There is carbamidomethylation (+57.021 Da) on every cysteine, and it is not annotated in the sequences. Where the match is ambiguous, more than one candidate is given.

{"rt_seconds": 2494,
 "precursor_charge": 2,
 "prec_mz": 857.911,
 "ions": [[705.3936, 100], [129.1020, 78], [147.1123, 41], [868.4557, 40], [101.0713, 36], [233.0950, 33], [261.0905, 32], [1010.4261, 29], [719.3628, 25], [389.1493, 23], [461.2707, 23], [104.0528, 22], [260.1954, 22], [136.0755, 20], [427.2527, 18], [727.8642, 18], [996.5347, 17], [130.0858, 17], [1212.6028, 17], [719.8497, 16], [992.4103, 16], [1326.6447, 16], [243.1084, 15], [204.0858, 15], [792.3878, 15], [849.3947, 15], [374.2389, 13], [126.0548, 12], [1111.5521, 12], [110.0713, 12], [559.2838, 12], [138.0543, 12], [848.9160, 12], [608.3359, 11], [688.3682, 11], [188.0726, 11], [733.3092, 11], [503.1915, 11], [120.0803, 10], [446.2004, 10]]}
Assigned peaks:
  101.0713 imm. Q
  104.0528 imm. M
  120.0803 imm. F
  129.1020 y1-H2O+
  130.0858 y1-NH3+
  136.0755 imm. Y
  147.1123 y1+
  233.0950 a2+
  243.1084 int(QN)
  260.1954 y2+
  261.0905 b2+
  374.2389 y3+
  389.1493 b3+
  446.2004 int(PFSN)
  461.2707 y4+
  503.1915 b4+
  559.2838 int(PFSNL)
  608.3359 y5+
  688.3682 y6-NH3+
  705.3936 y6+
  719.3628 y12-NH3++
  727.8642 y12++
  792.3878 y13++
  848.9160 prec-H2O++
  849.3947 prec-NH3++
  868.4557 y7+
  992.4103 b8-H2O+
  996.5347 y8+
  1010.4261 b8+
  1212.6028 y10+
  1326.6447 y11+
Putative IDs:
1. MEQNTDKYPFSNLK - 99%
PTMs: none
Molecular formula: C75H115N19O25S
Matched intensity: 86%
Protein: EF-hand domain-containing family member C2 (EFHC2, Q5JST6)
Residues: 534-547
Species: Homo sapiens
Observed mass: 1713.807 Da
Stretches of unproven order: T5-D6

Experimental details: Sample: Homo sapiens. Which fragmentation method? HCD.